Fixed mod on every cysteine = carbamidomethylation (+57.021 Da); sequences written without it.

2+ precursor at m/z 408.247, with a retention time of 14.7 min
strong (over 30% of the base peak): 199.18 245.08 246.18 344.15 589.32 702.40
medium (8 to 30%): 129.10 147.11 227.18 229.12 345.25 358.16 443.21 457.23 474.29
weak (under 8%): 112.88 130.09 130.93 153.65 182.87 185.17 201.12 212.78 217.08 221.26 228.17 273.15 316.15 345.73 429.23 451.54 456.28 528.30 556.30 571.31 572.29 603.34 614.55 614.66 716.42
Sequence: LLDEVVK, probability 99%
Mods: none
Formula: C37H66N8O12
Monoisotopic mass: 814.4800 Da
Matched intensity: 91%
Cleavages seen: 6 of 6
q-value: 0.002
Neutral mass: 814.479 Da
Labelled peaks:
589.32	y5
199.18	a2
702.40	y6
344.15	int DEV
246.18	y2
245.08	int DE
147.11	y1
358.16	int LDE
457.23	int LDEV
474.29	y4
345.25	y3
129.10	y1-H2O
229.12	int LD
227.18	b2
443.21	int DEVV
130.09	y1-NH3
228.17	y2-H2O
456.28	y4-H2O
217.08	int DE-CO
571.31	y5-H2O
201.12	int LD-CO
572.29	y5-NH3

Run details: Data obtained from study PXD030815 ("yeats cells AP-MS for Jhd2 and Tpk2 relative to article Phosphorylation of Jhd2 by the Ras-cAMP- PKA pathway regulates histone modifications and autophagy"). The sample was obtained from Saccharomyces cerevisiae. The protease here was trypsin. MS instrument: Q Exactive HF | fragmentation: HCD.